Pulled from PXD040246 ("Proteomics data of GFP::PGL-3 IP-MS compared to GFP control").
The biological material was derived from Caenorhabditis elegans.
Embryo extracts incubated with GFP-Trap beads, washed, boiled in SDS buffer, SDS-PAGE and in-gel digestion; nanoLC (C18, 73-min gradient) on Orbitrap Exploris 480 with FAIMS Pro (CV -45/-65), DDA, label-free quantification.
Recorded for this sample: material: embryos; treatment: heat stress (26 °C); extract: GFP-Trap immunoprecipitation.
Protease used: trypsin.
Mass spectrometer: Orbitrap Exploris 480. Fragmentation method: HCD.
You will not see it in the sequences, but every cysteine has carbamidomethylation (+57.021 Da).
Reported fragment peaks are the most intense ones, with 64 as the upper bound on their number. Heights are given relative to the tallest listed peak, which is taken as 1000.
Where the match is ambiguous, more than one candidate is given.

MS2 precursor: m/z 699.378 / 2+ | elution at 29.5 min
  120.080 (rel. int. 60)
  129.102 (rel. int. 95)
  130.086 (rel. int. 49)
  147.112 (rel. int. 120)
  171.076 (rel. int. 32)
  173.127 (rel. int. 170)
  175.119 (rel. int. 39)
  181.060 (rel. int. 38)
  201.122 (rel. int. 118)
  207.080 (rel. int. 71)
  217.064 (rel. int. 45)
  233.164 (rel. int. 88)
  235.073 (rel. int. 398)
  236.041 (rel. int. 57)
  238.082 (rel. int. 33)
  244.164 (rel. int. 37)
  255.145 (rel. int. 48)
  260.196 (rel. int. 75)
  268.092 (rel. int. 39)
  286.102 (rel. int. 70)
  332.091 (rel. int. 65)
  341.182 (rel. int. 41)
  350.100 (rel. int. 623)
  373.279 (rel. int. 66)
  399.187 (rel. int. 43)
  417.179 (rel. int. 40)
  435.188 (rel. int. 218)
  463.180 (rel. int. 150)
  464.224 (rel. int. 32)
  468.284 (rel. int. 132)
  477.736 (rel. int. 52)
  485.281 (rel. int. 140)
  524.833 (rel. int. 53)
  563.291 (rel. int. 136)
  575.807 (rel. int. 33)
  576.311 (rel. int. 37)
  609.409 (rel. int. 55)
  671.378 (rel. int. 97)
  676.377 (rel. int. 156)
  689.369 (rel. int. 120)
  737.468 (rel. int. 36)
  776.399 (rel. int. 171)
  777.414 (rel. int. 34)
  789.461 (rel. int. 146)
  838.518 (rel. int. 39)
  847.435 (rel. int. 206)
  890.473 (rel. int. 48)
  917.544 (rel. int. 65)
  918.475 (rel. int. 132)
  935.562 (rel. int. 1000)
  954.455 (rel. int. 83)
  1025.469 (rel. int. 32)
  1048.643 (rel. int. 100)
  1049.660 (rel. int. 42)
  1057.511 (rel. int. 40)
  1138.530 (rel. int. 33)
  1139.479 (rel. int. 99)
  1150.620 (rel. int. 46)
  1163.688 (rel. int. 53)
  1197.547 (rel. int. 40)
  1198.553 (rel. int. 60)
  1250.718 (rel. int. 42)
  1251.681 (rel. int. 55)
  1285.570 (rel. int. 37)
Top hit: M[+15.9949]SDIPTQHVLLK
Assignment confidence: 99%
Theoretical neutral mass: 1396.7384 Da
Matched intensity: 61%
Backbone bonds with an ion: 10 of 11
Protein: Piwi domain-containing protein (csr-1, H2KZD5)
Taxon: Caenorhabditis elegans
Precursor neutral mass: 1396.741 Da
Residues whose order the peaks leave open: H8-V9
Fragment annotation:
935.562	y8
350.100	b3
235.073	b2
435.188	a4
676.377	PTQHVL internal
463.180	b4
563.291	PTQHV internal
468.284	y8²⁺
147.112	y1
1048.643	y9
129.102	y1-H2O
260.196	y2
207.080	a2
286.102	b3-CH4SO
373.279	y3
332.091	b3-H2O
917.544	y8-H2O
609.409	y5
524.833	y9²⁺
1163.688	y10
130.086	y1-NH3
217.064	b2-H2O
399.187	b4-CH4SO
1250.718	y11
838.518	y7
737.468	y6
1025.469	b9
464.224	PTQH internal
171.076	b2-CH4SO